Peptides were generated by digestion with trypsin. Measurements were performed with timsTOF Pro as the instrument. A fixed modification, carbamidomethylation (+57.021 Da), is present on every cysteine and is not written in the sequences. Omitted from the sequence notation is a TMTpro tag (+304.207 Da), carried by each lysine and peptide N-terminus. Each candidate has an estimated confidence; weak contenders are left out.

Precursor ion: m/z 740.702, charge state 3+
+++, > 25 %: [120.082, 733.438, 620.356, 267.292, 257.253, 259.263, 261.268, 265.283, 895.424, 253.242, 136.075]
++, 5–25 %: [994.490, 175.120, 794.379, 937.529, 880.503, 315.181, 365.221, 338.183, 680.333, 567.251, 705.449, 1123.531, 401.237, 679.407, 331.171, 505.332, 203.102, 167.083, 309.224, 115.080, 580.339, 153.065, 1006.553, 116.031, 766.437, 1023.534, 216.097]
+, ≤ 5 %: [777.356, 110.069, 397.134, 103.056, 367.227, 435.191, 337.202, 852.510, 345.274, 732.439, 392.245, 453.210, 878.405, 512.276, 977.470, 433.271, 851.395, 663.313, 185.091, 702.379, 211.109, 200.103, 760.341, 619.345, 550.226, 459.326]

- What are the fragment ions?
  y1 +R at 175.120 | y2 +Y at 338.183 | y3 +D at 453.210 | y4 +N at 567.251 | y5 +L at 680.333 | y6 +N at 794.379 | y7 +T at 895.424 | y8 +V at 994.490 | y9 +E at 1123.531 | b1 +S at 392.245 | b2 +L at 505.332 | b3 +D at 620.356 | b4 +L at 733.438 | b5 +F at 880.503 | b6 +G at 937.529 | y3-18 at 435.191 | y4-17 at 550.226 | y5-17 at 663.313 | y6-17 at 777.356 | y7-17 at 878.405 | y8-17 at 977.470 | a4 at 705.449 | a5 at 852.510 | internal TN at 216.097 | imm F at 120.082 | imm Y at 136.075

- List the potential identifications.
  SLDLFGCEVTNLNDYR
How sure: 0.99
Not ruled out: nothing close

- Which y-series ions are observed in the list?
  y1, y2, y3, y4, y5, y6, y7, y8 and y9.

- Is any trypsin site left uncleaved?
  There are none.

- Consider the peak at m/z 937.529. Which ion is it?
  The ion b6 gives the peak at m/z 937.529; it corresponds to the first 6 residues (SLDLFG), charge 1+.